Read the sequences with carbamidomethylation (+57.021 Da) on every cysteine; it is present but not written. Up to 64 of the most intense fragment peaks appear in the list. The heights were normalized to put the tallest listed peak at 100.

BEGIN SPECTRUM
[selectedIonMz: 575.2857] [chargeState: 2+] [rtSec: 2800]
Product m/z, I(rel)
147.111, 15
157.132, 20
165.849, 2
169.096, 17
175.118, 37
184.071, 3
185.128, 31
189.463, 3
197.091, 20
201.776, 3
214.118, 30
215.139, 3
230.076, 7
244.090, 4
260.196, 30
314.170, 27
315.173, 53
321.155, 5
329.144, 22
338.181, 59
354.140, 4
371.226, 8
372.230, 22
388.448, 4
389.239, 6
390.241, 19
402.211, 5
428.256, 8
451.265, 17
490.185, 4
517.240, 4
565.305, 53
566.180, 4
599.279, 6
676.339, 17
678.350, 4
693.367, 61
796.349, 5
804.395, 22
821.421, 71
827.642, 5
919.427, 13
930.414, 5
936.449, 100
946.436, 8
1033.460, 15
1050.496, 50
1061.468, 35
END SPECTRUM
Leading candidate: VNDQQNIYR - 0.99
Modifications: none
Monoisotopic mass: 1148.5574 Da
Precursor mass error: -0.5 ppm
Cleavages seen: 8 of 8
Protein match: LysM domain-containing protein (B9G79_06905, A0A1Z3N772)
Protein's organism: Bdellovibrio bacteriovorus
Precursor neutral mass: 1148.557 Da
Peak identities: {"936.449": "y7", "821.421": "y6", "693.367": "y5", "338.181": "y2", "565.305": "y4", "1050.496": "y8", "175.118": "y1", "214.118": "b2", "329.144": "b3", "804.395": "y6-NH3", "197.091": "b2-NH3", "676.339": "y5-NH3", "451.265": "y3", "1033.460": "y8-NH3", "919.427": "y7-NH3", "230.076": "int(ND)", "321.155": "y2-NH3", "244.090": "int(DQ)", "517.240": "y8-NH3++"}

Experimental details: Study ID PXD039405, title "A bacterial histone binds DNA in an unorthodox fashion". Recorded for this sample: organism: Bdellovibrio bacteriovorus; material: cells; extract: whole cell extract; method: Q Exactive, HCD, 120 min gradient. The proteins had been digested by trypsin. For these spectra the fragmentation method was HCD.